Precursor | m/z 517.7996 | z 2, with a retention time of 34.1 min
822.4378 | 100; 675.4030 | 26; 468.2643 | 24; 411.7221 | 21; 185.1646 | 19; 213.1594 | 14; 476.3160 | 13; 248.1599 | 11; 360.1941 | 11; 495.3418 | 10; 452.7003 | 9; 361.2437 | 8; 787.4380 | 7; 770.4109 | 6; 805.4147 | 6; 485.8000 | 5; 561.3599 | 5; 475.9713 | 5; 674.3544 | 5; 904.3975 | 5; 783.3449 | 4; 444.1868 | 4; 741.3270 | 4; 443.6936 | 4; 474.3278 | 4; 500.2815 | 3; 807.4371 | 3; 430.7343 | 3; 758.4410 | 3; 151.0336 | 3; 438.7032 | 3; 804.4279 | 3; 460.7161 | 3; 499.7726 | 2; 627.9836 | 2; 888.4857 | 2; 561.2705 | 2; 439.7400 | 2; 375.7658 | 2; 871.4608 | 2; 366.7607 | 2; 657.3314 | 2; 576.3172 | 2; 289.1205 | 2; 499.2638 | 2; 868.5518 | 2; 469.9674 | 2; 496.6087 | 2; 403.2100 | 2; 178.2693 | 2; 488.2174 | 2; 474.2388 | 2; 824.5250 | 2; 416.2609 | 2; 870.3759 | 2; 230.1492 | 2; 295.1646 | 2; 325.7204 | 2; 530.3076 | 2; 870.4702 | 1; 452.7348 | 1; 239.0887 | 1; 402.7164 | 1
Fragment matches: 248.1599 y2 +TK; 361.2437 y3 +I; 474.3278 y4 +L; 561.3599 y5 +S; 675.4030 y6 +N; 822.4378 y7 +M[+15.9949]; 411.7221 y7^2+; 468.2643 y8^2+ +I; 213.1594 b2 +VI; 360.1941 b3 +M[+15.9949]; 474.2388 b4 +N; 561.2705 b5 +S; 674.3544 b6 +L; 787.4380 b7 +I; 888.4857 b8 +T; 230.1492 y2-18; 758.4410 y7-64; 804.4279 y7-18; 805.4147 y7-17; 402.7164 y7-18^2+; 403.2100 y7-17^2+; 657.3314 b6-17; 770.4109 b7-17; 870.4702 b8-18; 871.4608 b8-17; 185.1646 a2; 485.8000 p-64^2+
Peptide call: VIM[+15.9949]NSLITK
Probability: 99%
Molecular formula: C45H83N11O14S | Precursor error: +0.5 ppm | Share of listed intensity explained: 72% | Cleavages seen: 8 of 8 | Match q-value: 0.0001 | Protein match: Putative monooxygenase p33MONOX (KIAA1191, Q96A73) | Protein positions: 104-112 | Observed mass: 1033.585 Da | Stretches of unproven order: none

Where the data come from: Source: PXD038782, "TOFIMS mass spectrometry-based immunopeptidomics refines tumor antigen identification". The specimen is from Homo sapiens. Experimental condition: extract: HLA ligand immunoaffinity purification; method: Orbitrap Fusion Lumos DDA. Protease digestion: not performed. Peptide fragmentation: CID.